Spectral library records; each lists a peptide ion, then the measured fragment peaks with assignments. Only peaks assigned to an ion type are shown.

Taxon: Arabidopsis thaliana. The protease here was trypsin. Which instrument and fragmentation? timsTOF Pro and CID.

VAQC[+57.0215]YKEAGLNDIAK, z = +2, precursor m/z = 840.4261
<pre>
299.175|49 [b3]
331.239|14 [y3]
675.318|41 [b12^2]
730.403|12 [y7]
790.901|15 [y14^2]
801.461|15 [y8]
879.419|13 [b7]
930.502|26 [y9]
950.428|16 [b8]
1058.587|13 [y10]
1491.733|33 [y13-18]
1509.758|77 [y13]
1679.864|999 [prec]
</pre>
Chance of being right: 0.99

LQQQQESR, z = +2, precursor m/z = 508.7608
<pre>
242.153|45 [b2]
262.156|96 [y2]
370.210|31 [b3]
379.189|101 [y6-18^2]
501.252|51 [y4-18]
502.239|76 [y4-17]
519.258|236 [y4]
629.301|141 [y5-18]
647.319|353 [y5]
757.367|189 [y6-18]
758.344|100 [y6-17]
775.378|999 [y6]
885.429|296 [y7-18]
886.409|213 [y7-17]
903.435|154 [y7]
</pre>
Chance of being right: 0.99

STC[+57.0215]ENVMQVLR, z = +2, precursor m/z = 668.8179
<pre>
288.211|137 [y2]
331.108|92 [b3-18]
387.275|144 [y3]
503.199|97 [int(C[+57.0215]ENV)]
515.340|390 [y4]
574.786|93 [y9^2]
592.208|76 [b5]
646.377|999 [y5]
660.313|117 [prec-17^2]
673.264|178 [b6-18]
745.449|317 [y6]
859.499|412 [y7]
988.538|236 [y8]
</pre>
Chance of being right: 0.99